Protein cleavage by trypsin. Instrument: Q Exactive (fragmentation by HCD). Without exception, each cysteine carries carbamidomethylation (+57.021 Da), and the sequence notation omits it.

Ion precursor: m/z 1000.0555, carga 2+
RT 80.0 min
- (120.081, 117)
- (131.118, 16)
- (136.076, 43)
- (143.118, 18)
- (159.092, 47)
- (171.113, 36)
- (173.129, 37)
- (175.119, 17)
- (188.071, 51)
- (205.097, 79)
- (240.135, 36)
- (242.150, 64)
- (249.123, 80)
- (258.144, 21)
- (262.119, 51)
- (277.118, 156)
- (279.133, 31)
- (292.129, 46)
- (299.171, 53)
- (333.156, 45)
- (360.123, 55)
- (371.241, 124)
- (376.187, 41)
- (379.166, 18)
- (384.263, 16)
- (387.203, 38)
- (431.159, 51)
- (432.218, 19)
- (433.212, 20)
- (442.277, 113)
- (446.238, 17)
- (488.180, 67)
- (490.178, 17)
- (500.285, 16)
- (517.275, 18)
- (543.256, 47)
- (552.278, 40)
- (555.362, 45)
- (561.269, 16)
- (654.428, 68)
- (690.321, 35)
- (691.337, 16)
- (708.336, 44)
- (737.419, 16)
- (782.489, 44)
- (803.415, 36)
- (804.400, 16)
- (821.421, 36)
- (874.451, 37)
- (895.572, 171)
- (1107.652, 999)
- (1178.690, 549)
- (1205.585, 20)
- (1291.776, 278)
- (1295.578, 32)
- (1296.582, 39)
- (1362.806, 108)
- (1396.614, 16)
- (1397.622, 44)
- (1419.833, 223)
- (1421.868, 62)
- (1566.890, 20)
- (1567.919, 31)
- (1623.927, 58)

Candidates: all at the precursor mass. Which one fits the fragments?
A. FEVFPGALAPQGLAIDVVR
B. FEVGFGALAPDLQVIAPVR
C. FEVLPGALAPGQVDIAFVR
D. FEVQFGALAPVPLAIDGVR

Answer: B
Matched b and y ion counts: 4 for A, 19 for B, 4 for C and 8 for D.

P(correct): 99%
Fragment matches: y1 (175.119); y3 (371.241); y4 (442.277); y5 (555.362); y6 (654.428); y7 (782.489); y8 (895.572); y10 (1107.652); y11 (1178.690); y12 (1291.776); y13 (1362.806); y14 (1419.833); y15 (1566.890); y16 (1623.927); b2 (277.118); b3 (376.187); b4 (433.212); b7 (708.336); b8 (821.421); b7-H2O (690.321); b8-H2O (803.415); b9-H2O (874.451); a2 (249.123); int. GF (205.097); int. LQ (242.150); int. GFG (262.119); int. GFGA (333.156); Imm-F (120.081)